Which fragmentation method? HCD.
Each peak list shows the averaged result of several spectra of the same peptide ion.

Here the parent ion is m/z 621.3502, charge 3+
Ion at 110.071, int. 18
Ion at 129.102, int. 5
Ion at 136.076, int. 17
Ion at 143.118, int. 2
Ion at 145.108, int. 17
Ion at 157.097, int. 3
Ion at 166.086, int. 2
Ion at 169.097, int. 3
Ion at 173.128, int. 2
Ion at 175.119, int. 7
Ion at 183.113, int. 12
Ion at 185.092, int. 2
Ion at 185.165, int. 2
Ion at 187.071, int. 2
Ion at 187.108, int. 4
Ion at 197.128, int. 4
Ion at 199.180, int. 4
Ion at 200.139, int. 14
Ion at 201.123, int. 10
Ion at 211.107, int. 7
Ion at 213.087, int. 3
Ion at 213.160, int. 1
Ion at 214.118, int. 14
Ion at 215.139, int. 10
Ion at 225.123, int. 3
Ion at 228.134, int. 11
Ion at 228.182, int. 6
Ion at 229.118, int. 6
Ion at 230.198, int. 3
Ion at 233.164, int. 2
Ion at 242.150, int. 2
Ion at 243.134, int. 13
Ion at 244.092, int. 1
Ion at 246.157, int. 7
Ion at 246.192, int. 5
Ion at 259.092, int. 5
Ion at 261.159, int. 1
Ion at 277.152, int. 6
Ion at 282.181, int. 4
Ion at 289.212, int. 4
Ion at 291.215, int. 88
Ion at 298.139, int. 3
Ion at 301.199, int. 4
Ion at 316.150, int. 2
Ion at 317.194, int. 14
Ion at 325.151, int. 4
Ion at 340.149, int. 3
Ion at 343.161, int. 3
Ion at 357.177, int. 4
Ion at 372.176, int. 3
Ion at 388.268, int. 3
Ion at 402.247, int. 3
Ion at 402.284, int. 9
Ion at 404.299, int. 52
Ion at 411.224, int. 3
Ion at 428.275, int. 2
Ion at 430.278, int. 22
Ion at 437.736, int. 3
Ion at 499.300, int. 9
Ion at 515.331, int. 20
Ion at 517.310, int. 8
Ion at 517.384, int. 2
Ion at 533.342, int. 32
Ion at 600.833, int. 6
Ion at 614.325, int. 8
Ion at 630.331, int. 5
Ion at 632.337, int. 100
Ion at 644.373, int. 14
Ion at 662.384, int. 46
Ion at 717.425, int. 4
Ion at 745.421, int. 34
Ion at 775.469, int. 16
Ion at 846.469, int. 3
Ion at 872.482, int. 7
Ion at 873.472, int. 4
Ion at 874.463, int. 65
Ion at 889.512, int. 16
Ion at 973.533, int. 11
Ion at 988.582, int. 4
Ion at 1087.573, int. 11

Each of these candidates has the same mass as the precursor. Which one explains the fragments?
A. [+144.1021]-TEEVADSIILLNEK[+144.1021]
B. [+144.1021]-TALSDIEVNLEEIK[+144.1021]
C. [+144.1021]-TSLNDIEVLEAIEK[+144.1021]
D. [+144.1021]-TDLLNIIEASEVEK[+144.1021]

Best fit: B
Counting the matched b and y ions gives 2 for A, 16 for B, 3 for C and 2 for D.

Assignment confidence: 99%
Marked peaks: y1 291.215, y2 404.299, y3 533.342, y4 662.384, y5 775.469, y6 889.512, y7 988.582, b1 246.157, b2 317.194, b3 430.278, b4 517.310, b5 632.337, b6 745.421, b7 874.463, b8 973.533, b9 1087.573, y3-H2O 515.331, y4-H2O 644.373, y6-NH3 872.482, b4-H2O 499.300, b5-H2O 614.325, a3 402.284, a6 717.425, a7 846.469, int. LS-CO 173.128, int. LS-H2O 183.113, int. NL-CO 200.139, int. LS 201.123, int. VN 214.118, int. IE-CO 215.139, int. IE-H2O 225.123, int. NL 228.134, int. DI 229.118, int. IE 243.134, int. EE 259.092, int. LSD-H2O 298.139, int. LSD 316.150, int. EVN-H2O 325.151, int. EVN 343.161, int. NLE 357.177, int. LEE 372.176, tag ion 145.108, y6-NH3+i 873.472